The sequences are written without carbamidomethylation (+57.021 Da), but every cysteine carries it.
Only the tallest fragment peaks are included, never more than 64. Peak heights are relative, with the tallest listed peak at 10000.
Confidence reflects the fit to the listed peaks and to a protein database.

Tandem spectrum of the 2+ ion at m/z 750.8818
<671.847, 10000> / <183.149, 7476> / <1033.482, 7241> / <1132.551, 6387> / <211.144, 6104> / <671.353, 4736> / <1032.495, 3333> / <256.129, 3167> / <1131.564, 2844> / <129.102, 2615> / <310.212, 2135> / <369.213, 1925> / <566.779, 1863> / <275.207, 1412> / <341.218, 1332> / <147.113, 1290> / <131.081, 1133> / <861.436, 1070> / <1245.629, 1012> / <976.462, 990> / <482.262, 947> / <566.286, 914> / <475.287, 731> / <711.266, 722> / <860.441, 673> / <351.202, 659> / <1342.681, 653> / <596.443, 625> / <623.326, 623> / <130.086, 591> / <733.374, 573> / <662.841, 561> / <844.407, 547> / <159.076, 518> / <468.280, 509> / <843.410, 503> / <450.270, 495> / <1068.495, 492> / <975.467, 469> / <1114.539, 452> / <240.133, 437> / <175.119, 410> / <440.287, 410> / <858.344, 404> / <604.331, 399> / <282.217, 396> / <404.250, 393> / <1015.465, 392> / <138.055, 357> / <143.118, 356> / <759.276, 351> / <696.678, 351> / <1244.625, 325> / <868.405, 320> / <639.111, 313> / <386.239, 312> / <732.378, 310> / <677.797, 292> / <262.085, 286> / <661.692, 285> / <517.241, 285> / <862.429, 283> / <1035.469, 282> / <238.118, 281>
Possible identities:
1) SAPIVGDQEQ[Deamidated]AEKK [0.99]
Modified residues: deamidation on Q10
Molecular formula: C63H105N17O25
Theoretical neutral mass: 1499.7468 Da
Intensity explained: 77%
Bond coverage: 12 of 13
From protein: A-kinase anchor protein 3 (AKAP3, O75969)
Identified fragments: 147.11 is y1, 275.21 is y2, 404.25 is y3, 475.29 is y4, 604.33 is y5, 733.37 is y6, 861.44 is y7, 976.46 is y8, 1033.48 is y9, 517.24 is y9 2+, 1132.55 is y10, 566.78 is y10 2+, 1245.63 is y11, 623.33 is y11 2+, 1342.68 is y12, 671.85 is y12 2+, 159.08 is b2, 256.13 is b3, 369.21 is b4, 468.28 is b5, 129.10 is y1-H2O, 130.09 is y1-NH3, 386.24 is y3-H2O, 843.41 is y7-H2O, 844.41 is y7-NH3, 1015.47 is y9-H2O, 1114.54 is y10-H2O, 662.84 is y12-H2O 2+, 238.12 is b3-H2O, 351.20 is b4-H2O, 450.27 is b5-H2O, 131.08 is a2, 341.22 is a4, 440.29 is a5, 183.15 is internal PI-CO, 211.14 is internal PI, 310.21 is internal PIV, 482.26 is internal PIVGD

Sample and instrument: This one is from Homo sapiens. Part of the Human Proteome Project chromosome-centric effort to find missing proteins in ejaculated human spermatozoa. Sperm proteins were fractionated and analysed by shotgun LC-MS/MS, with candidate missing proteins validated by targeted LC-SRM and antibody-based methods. The digestion used trypsin. MS2 fragmentation method: HCD.